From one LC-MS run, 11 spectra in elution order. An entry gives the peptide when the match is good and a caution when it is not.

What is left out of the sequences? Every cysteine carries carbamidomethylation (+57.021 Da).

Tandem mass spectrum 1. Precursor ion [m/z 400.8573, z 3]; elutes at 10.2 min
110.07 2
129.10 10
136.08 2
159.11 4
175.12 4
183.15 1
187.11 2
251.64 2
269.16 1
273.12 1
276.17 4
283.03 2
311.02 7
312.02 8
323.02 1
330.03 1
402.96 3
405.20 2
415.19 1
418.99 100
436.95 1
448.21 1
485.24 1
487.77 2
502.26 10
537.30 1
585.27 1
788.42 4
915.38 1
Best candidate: VSVSNEHGESR
Chance of being right: 0.90
Lower-ranked matches: none close
Modifications: none
Monoisotopic mass: 1199.5531 Da
Precursor error: -2.5 ppm
Backbone bonds with an ion: 5 of 10
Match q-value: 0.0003
Annotated peaks:
mz,ion
159.11,a2
175.12,y1
110.07,imm H
187.11,b2
915.38,y8
448.21,y4
585.27,y5

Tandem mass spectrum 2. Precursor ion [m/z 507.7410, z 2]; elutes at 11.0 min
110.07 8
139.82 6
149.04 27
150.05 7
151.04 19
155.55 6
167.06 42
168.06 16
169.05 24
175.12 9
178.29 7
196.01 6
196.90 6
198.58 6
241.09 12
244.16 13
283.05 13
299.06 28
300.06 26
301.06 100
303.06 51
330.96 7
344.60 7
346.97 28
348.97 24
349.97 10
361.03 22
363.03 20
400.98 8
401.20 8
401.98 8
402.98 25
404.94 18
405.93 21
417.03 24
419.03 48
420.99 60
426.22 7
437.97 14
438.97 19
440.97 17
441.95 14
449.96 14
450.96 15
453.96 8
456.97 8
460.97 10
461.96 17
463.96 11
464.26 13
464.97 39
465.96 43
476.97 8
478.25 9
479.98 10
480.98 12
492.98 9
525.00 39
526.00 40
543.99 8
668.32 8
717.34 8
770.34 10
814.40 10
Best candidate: EAPYQHGGR
Chance of being right: 0.90
Lower-ranked matches: none close
Modifications: none
Monoisotopic mass: 1013.4679 Da
Precursor error: -0.4 ppm
Backbone bonds with an ion: 4 of 8
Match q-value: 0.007
Annotated peaks:
mz,ion
814.40,y7
175.12,y1
110.07,imm H
717.34,y6
426.22,y4

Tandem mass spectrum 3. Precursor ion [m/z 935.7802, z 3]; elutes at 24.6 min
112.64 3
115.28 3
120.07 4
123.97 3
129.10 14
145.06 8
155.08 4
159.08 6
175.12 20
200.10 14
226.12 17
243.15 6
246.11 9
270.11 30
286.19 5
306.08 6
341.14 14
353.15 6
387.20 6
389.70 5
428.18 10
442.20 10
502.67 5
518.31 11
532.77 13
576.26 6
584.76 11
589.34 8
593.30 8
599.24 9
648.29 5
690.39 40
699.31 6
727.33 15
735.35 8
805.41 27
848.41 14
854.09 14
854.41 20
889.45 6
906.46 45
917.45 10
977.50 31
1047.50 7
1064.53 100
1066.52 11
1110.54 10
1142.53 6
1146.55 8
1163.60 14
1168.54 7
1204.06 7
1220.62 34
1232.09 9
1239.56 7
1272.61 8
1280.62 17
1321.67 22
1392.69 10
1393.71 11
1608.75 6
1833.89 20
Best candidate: SGTPGDASGNKPQTDATGVSATDTASQKR
Chance of being right: 0.99
Lower-ranked matches: none close
Modifications: none
Monoisotopic mass: 2804.3173 Da
Precursor error: +0.5 ppm
Backbone bonds with an ion: 17 of 28
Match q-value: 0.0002
Annotated peaks:
mz,ion
1064.53,y10
906.46,y8
690.39,y6
1220.62,y12
977.50,y9
270.11,int(PGD)
805.41,y7
1321.67,y13
175.12,y1
1833.89,y18
226.12,int(PQ)
1280.62,y26²⁺
341.14,int(PGDA)
1163.60,y11
532.77,y10²⁺
518.31,y4
1393.71,y14 M+1
1110.54,y22²⁺
917.45,y18²⁺
428.18,int(PGDAS)
442.20,int(PQTD)
1392.69,y14
246.11,b3
1232.09,y25²⁺
145.06,b2
589.34,y5
1047.50,y10-NH3
159.08,int(GT)
387.20,int(SGNK)
286.19,y2-NH3
155.08,int(PG)

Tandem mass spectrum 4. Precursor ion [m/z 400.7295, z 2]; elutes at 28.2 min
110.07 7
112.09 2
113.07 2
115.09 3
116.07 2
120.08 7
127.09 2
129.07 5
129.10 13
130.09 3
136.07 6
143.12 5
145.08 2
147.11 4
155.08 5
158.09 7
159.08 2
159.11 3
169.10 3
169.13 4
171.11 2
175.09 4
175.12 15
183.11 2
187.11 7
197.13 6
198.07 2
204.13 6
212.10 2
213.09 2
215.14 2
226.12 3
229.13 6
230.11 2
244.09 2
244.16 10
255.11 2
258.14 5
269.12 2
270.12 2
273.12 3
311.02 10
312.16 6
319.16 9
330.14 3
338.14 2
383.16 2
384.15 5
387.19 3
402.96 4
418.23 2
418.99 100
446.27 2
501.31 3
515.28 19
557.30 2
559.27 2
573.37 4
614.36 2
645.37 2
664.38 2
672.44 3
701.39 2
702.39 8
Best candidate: VSVPVDGK
Chance of being right: 0.99
Lower-ranked matches: none close
Modifications: none
Monoisotopic mass: 799.4440 Da
Precursor error: +0.6 ppm
Backbone bonds with an ion: 7 of 7
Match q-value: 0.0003
Annotated peaks:
mz,ion
515.28,y5
129.10,y1-H2O
319.16,y3
187.11,b2
204.13,y2
258.14,y5²⁺
147.11,y1
169.10,b2-H2O
159.11,a2
130.09,y1-NH3
418.23,y4
701.39,y7
614.36,y6

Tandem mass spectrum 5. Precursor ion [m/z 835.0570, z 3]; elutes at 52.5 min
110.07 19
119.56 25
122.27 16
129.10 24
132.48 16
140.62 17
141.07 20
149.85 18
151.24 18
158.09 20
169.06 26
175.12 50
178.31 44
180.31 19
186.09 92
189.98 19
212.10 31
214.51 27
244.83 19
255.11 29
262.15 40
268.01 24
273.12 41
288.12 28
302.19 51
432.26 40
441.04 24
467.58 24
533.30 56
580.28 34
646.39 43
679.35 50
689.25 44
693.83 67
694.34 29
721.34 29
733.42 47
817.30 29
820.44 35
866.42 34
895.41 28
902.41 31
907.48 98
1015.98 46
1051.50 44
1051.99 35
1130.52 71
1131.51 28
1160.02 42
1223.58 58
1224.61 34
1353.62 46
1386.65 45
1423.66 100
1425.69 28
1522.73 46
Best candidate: ANSEAGGSVAHVAESNDSSSLTGISR
Chance of being right: 0.99
Lower-ranked matches: none close
Modifications: none
Monoisotopic mass: 2502.1583 Da
Precursor error: -3.6 ppm
Backbone bonds with an ion: 15 of 25
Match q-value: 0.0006
Annotated peaks:
mz,ion
1423.66,y14
907.48,y9
186.09,b2
1223.58,y12
533.30,y5
175.12,y1
733.42,y7
1015.98,y21²⁺
1522.73,y15
1051.50,y22²⁺
646.39,y6
273.12,b3
262.15,y2
432.26,y4
820.44,y8
255.11,b3-H2O
288.12,int(SEA)
169.06,b2-NH3
158.09,a2
110.07,imm H

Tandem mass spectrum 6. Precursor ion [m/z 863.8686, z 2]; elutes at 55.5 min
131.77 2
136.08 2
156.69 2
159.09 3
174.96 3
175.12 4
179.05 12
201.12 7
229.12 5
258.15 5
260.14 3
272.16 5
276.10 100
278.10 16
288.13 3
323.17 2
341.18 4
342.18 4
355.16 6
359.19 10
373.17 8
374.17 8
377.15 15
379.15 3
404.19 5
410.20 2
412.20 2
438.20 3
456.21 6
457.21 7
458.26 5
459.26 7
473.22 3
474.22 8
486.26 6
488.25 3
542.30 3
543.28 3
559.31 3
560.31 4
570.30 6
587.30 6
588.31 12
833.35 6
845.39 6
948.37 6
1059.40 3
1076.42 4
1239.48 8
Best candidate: LSTWYQDGEQDGGDR
Chance of being right: 0.90
Lower-ranked matches: none close
Modifications: none
Monoisotopic mass: 1725.7231 Da
Precursor error: -0.2 ppm
Backbone bonds with an ion: 5 of 14
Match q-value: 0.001
Annotated peaks:
mz,ion
1239.48,y11
201.12,b2
404.19,y4
1076.42,y10
175.12,y1
159.09,imm W
1059.40,y10-NH3
488.25,b4
136.08,imm Y

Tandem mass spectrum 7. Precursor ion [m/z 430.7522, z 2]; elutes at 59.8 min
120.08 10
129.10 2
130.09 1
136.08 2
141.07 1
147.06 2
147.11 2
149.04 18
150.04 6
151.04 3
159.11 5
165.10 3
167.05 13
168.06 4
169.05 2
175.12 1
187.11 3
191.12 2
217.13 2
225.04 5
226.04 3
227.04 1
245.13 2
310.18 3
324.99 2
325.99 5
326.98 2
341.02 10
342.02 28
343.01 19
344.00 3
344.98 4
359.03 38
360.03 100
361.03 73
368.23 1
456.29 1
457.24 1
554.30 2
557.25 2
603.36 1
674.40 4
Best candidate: SVAFAPLR
Chance of being right: 0.90
Lower-ranked matches: none close
Modifications: none
Monoisotopic mass: 859.4916 Da
Precursor error: -2.0 ppm
Backbone bonds with an ion: 4 of 7
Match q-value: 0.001
Annotated peaks:
mz,ion
120.08,imm F
159.11,a2
674.40,y6
187.11,b2
456.29,y4
603.36,y5
175.12,y1
368.23,y3-NH3

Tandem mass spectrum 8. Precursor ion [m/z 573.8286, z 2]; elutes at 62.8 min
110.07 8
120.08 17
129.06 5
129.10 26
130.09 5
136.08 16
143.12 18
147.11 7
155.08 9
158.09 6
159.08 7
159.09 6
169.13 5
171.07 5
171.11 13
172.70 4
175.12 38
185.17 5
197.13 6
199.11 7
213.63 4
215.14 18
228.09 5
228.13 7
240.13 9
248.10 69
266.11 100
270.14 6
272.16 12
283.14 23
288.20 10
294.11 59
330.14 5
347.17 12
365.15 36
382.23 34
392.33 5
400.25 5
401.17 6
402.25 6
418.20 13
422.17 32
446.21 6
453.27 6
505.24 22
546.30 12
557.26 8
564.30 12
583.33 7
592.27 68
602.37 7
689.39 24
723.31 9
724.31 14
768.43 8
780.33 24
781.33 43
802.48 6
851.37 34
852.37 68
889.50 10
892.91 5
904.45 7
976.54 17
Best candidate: VASSLSSIGIGR
Chance of being right: 0.45
Lower-ranked matches: VASSLSSLGIGR [0.45]
Leucine and isoleucine cannot be told apart here.
Annotated peaks, assuming the first:
mz,ion
175.12,y1
689.39,y7
143.12,a2
976.54,y10
171.11,b2
889.50,y9
240.13,b3-H2O
602.37,y6
802.48,y8
158.09,y1-NH3
402.25,y4

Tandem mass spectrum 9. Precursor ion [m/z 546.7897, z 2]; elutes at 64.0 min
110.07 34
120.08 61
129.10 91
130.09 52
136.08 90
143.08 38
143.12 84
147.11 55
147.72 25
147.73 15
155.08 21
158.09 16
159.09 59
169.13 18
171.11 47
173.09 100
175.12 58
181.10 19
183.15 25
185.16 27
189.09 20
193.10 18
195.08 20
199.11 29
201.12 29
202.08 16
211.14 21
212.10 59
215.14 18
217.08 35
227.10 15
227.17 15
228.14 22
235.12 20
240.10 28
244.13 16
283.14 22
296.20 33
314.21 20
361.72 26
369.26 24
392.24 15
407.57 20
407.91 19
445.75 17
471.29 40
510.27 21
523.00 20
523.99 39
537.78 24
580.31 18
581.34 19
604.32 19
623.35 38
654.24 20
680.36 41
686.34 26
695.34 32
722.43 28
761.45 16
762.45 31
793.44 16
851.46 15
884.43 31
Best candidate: QGIVDIEYR
Chance of being right: 0.65
Lower-ranked matches: none close
Annotated peaks:
mz,ion
136.08,imm Y
175.12,y1
695.34,y5
537.78,p-H2O²⁺
580.31,y4
158.09,a2

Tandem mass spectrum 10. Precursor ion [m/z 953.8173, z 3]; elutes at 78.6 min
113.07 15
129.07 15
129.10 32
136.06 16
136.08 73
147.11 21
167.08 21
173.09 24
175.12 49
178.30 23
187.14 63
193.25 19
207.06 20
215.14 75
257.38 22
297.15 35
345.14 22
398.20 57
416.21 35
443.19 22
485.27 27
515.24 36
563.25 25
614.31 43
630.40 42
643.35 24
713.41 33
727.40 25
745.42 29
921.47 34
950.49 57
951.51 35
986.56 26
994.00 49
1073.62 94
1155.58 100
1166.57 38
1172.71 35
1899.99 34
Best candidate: TLNSISEQSPSGNEDQVSLKDTLAAVR
Chance of being right: 0.90
Lower-ranked matches: none close
Modifications: none
Monoisotopic mass: 2858.4258 Da
Precursor error: +1.5 ppm
Backbone bonds with an ion: 9 of 26
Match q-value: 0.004
Annotated peaks:
mz,ion
1073.62,y10
215.14,b2
187.14,a2
398.20,b4-H2O
950.49,y18²⁺
175.12,y1
994.00,y19²⁺
630.40,y6
416.21,b4
1172.71,y11
1899.99,y18
745.42,y7
727.40,y7-H2O
345.14,int(SEQ)

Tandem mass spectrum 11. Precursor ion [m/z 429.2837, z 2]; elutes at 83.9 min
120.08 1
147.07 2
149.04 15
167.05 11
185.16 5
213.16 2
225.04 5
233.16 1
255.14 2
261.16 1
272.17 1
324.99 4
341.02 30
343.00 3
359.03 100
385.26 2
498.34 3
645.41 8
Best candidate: VLFIIPR
Chance of being right: 0.90
Lower-ranked matches: none close
Modifications: none
Monoisotopic mass: 856.5535 Da
Precursor error: -0.7 ppm
Backbone bonds with an ion: 4 of 6
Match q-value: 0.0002
Annotated peaks:
mz,ion
645.41,y5
185.16,a2
498.34,y4
255.14,y2-NH3
385.26,y3
213.16,b2
272.17,y2
120.08,imm F

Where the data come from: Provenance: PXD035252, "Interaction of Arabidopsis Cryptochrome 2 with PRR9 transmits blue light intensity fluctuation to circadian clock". This one is from Arabidopsis thaliana. Proteins were digested with trypsin. Mass spectrometer Orbitrap Fusion Lumos, fragmentation HCD.